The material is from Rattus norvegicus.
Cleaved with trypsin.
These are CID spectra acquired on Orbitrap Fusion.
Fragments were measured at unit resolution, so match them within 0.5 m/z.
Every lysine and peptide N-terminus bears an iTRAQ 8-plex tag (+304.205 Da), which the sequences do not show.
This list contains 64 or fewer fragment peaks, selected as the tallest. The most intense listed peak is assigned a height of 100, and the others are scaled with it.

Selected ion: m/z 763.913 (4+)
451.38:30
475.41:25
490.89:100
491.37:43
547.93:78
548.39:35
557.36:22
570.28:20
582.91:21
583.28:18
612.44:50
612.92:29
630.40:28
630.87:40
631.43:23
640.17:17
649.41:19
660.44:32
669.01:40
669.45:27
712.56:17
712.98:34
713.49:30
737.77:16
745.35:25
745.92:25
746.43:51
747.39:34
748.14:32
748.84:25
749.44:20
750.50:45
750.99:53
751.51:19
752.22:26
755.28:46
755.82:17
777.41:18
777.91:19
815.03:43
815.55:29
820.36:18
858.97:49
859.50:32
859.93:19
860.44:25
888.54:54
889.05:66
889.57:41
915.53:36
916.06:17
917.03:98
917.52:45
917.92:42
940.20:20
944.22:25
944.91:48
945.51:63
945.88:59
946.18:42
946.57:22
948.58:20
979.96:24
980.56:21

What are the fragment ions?
451.38 → y1
980.56 → y3
888.54 → y9^2
945.51 → y10^2
475.41 → b2
948.58 → b6
712.98 → b10^2
777.41 → b11^2
858.97 → b12^2
915.53 → b13^2
979.96 → b14^2
548.39 → a3

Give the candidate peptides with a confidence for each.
{"GITWGEDTLM(+15.99)EYLENPKK": "99%"}

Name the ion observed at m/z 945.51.
The peak at m/z 945.51 comes from y10^2, that is, the last 10 residues (LMEYLENPKK), charge 2+.